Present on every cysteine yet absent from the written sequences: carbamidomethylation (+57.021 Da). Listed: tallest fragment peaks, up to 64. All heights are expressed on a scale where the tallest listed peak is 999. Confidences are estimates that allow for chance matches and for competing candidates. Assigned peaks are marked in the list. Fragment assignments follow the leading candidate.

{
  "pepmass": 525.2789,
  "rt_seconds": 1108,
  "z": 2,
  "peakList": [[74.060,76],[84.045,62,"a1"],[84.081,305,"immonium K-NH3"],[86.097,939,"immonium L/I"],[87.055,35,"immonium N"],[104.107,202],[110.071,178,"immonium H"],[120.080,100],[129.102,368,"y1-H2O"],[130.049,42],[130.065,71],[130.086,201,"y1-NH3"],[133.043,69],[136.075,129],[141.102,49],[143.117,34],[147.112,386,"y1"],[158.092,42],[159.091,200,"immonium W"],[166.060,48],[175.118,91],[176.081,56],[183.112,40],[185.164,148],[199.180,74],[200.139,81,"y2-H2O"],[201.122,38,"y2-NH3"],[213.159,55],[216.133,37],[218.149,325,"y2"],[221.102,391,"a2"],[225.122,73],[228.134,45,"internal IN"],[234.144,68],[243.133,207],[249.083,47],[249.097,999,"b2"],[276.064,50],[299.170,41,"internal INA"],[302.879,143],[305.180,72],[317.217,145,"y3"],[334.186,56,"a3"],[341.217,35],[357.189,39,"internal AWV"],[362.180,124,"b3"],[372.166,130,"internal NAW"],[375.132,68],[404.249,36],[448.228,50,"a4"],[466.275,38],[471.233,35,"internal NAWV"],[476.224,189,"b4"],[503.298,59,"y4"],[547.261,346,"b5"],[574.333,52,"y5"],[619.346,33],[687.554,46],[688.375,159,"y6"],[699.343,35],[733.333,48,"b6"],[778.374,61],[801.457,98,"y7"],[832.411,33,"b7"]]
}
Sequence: [Gln->pyro-Glu]-QHINAWVAK 99%
PTMs: cyclisation to pyroglutamate on the N-terminus; Molecular formula: C49H72N14O12; Monoisotopic mass: 1048.5454 Da; Error: -2.1 ppm; Intensity explained: 72%; Cleavages seen: 7 of 8; Neutral mass: 1048.543 Da; Order not fixed by the main ion series: Q1-H2

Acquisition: The sample is from Mus musculus. Sample conditions: treatment: anti-DBT antibody pull-down. Proteins were subjected to digestion with trypsin. The instrument was Q Exactive, and the fragmentation method was HCD.